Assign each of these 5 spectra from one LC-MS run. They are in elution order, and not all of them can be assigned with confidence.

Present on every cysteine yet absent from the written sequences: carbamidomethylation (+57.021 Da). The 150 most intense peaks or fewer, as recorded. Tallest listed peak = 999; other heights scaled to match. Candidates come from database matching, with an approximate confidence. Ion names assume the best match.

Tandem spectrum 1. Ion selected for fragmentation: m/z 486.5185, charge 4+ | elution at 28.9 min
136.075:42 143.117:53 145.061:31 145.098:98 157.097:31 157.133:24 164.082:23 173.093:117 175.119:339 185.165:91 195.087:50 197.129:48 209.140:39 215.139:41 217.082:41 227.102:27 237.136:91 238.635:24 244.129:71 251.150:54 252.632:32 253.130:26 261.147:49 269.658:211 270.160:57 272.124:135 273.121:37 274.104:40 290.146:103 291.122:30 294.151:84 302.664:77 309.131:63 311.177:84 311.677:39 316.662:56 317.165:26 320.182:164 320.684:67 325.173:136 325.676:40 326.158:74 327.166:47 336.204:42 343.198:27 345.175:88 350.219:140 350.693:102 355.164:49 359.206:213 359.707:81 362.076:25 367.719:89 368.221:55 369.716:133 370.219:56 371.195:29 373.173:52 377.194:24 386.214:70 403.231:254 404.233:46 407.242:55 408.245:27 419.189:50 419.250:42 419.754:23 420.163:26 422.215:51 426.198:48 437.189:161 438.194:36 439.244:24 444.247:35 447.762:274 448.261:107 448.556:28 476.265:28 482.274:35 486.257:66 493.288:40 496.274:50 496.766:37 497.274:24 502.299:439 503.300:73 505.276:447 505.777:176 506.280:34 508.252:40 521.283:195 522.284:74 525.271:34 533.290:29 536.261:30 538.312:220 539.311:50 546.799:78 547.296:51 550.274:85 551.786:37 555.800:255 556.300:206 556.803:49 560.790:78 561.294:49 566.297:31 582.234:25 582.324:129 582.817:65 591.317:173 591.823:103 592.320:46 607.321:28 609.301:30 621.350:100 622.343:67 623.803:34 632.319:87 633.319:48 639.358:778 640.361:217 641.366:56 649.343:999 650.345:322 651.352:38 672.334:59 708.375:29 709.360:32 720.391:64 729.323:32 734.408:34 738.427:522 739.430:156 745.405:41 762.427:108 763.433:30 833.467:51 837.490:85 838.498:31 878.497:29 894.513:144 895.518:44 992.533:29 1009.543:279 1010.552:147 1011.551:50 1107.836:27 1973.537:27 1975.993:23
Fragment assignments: 136.075 [Imm-Y]; 195.087 [b2]; 238.635 [y4^2]; 252.632 [b5-NH3^2]; 261.147 [b5^2]; 316.662 [b7-NH3^2]; 317.165 [b7-NH3^2 isotope]; 325.173 [b7^2]; 325.676 [b7^2 isotope]; 407.242 [b4]; 408.245 [b4 isotope]; 444.247 [y8-NH3^2]; 476.265 [y4]; 493.288 [a5]; 521.283 [b5]; 522.284 [b5 isotope]; 621.350 [a7]; 632.319 [b7-NH3]; 633.319 [b7-NH3 isotope]; 649.343 [b7]; 650.345 [b7 isotope]; 651.352 [b7 2nd isotope]
Proposed peptide: HGLVNAGYRAIDSLSIEK - 0.65
Likely co-fragmented peptide: VIHGNQIATNGVVHVIDR (4+, m/z 486.27): 175.119 [y1]; 290.146 [y2]; 350.219 [b3]; 403.231 [y3]; 502.299 [y4]; 639.358 [y5]; 738.427 [y6]; 762.427 [b7]; 833.467 [b8]; 837.490 [y7]; 894.513 [y8]

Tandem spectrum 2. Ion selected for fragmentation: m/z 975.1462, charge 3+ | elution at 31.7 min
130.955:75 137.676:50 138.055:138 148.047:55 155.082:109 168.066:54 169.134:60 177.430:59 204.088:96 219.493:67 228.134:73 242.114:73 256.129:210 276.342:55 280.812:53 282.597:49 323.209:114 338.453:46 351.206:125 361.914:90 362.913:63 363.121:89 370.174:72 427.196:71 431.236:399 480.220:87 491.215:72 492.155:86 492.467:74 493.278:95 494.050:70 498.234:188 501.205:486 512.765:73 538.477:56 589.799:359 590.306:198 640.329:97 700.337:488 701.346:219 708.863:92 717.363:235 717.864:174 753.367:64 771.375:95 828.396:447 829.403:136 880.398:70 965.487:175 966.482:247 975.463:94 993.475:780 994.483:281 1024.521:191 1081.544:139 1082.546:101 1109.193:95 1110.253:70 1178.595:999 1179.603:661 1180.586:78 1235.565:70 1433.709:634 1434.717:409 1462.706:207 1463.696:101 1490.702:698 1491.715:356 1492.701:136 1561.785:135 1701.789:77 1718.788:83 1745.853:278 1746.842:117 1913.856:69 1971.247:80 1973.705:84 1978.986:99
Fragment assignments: 155.082 [internal PG]; 228.134 [internal VGA]; 242.114 [internal PGS]; 256.129 [internal PGT]; 351.206 [internal PGPV]; 370.174 [internal PGSQ]; 427.196 [internal PGSQG]; 431.236 [y4]; 493.278 [internal PGPAGL]; 498.234 [internal PGSQGA]; 501.205 [b5]; 512.765 [y11^2]; 589.799 [y13^2]; 590.306 [y13^2 isotope]; 640.329 [y14^2]; 700.337 [y7]; 701.346 [y7 isotope]; 708.863 [y16-NH3^2]; 717.363 [y16^2]; 717.864 [y16^2 isotope]; 753.367 [y8-H2O]; 771.375 [y8]; 828.396 [y9]; 829.403 [y9 isotope]; 880.398 [b10]; 965.487 [a11]; 993.475 [b11]; 994.483 [b11 isotope]; 1024.521 [y11]; 1081.544 [y12]; 1082.546 [y12 isotope]; 1178.595 [y13]; 1179.603 [y13 isotope]; 1180.586 [b28-H2O^2]; 1433.709 [y16]; 1434.717 [y16 isotope]; 1462.706 [a17]; 1490.702 [b17]; 1491.715 [b17 isotope]; 1561.785 [y18]; 1745.853 [b20]; 1746.842 [b20 isotope]
Proposed peptide: GDRGDPGPAGLPGSQGAPGTPGPVGAPGDAGQR - 0.90
Bonds covered: 13 of 32

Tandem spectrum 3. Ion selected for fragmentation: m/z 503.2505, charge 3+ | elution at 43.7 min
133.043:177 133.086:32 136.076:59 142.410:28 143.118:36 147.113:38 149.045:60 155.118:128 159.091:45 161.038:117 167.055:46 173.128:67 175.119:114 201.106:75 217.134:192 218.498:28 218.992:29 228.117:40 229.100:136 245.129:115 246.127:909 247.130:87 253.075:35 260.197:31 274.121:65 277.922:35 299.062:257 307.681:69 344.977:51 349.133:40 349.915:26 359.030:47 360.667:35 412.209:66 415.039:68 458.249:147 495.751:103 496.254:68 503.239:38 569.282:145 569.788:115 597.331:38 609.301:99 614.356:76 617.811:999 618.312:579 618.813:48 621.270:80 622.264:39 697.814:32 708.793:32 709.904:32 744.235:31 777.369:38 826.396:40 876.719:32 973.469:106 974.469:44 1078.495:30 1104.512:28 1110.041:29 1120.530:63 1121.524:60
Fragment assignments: 133.043 [a1]; 159.091 [Imm-W]; 175.119 [y1]; 217.134 [internal PF-CO]; 245.129 [internal PF]; 246.127 [a2]; 247.130 [a2 isotope]; 274.121 [b2]; 307.681 [y4^2]; 412.209 [y9^3]; 458.249 [y3]; 495.751 [y7^2]; 496.254 [y7^2 isotope]; 569.282 [y8^2]; 569.788 [y8^2 isotope]; 597.331 [y4-NH3]; 609.301 [y9-NH3^2]; 614.356 [y4]; 617.811 [y9^2]; 618.312 [y9^2 isotope]; 618.813 [y9^2 2nd isotope]; 621.270 [internal PFFND]; 777.369 [internal PFFNDR]; 826.396 [y6-NH3]; 973.469 [y7-NH3]; 974.469 [y7-NH3 isotope]; 1120.530 [y8-NH3]; 1121.524 [y8-NH3 isotope]
Proposed peptide: CLPFFNDRPWR - 0.99
Bonds covered: 6 of 10

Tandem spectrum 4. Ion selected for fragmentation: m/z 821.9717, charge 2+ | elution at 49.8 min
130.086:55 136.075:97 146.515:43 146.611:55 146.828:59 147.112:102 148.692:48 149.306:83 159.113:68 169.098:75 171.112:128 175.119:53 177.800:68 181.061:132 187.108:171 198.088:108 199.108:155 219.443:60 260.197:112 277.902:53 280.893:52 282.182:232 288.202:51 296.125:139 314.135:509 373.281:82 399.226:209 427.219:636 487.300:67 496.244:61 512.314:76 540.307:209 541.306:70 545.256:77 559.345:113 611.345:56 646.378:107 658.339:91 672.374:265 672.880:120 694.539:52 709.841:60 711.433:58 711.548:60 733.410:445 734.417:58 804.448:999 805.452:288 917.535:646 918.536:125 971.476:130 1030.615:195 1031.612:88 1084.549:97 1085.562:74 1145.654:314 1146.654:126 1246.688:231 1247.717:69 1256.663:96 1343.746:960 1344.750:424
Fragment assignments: 130.086 [y1-NH3]; 147.112 [y1]; 159.113 [a2]; 169.098 [b2-H2O]; 171.112 [internal PT-CO]; 187.108 [b2]; 199.108 [internal PT]; 260.197 [y2]; 282.182 [b3-H2O]; 296.125 [internal PTD-H2O]; 314.135 [internal PTD]; 373.281 [y3]; 399.226 [internal SIPT]; 427.219 [internal IPTD]; 540.307 [internal PTDLI]; 541.306 [internal PTDLI isotope]; 559.345 [y5]; 611.345 [internal PTDLIA]; 646.378 [y6]; 672.374 [y13^2]; 672.880 [y13^2 isotope]; 733.410 [y7]; 734.417 [y7 isotope]; 804.448 [y8]; 805.452 [y8 isotope]; 917.535 [y9]; 918.536 [y9 isotope]; 1030.615 [y10]; 1031.612 [y10 isotope]; 1246.688 [y12]; 1343.746 [y13]; 1344.750 [y13 isotope]
Proposed peptide: VSIPTDLIASSGEIIK - 0.99
Bonds covered: 12 of 15

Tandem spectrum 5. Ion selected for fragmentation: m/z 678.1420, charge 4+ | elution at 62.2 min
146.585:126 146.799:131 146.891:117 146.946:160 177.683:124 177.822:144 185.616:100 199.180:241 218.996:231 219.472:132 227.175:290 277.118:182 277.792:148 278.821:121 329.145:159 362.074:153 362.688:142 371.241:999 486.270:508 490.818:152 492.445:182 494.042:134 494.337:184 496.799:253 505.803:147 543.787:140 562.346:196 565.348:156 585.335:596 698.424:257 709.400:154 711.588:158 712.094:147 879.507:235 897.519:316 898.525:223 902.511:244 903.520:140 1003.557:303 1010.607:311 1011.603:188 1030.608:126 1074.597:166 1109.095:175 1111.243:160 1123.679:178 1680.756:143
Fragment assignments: 199.180 [internal LL-CO]; 227.175 [internal LL]; 329.145 [internal EAQ]; 371.241 [y3]; 486.270 [y4]; 496.799 [b10-H2O^2]; 505.803 [b10^2]; 562.346 [b11^2]; 585.335 [y5]; 698.424 [y6]; 879.507 [b9-H2O]; 897.519 [b9]; 898.525 [b9 isotope]; 902.511 [y8]; 903.520 [y8 isotope]; 1003.557 [y9]; 1010.607 [b10]; 1011.603 [b10 isotope]; 1074.597 [y10]; 1123.679 [b11]
Proposed peptide: GLLRPSTATLLLEAQAATGFLVDPVR - 0.90
Bonds covered: 10 of 25

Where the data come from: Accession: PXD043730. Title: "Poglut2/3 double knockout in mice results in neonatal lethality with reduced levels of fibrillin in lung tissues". Organism: Mus musculus. Digestion was done with trypsin. Data were collected with HCD fragmentation on Q Exactive.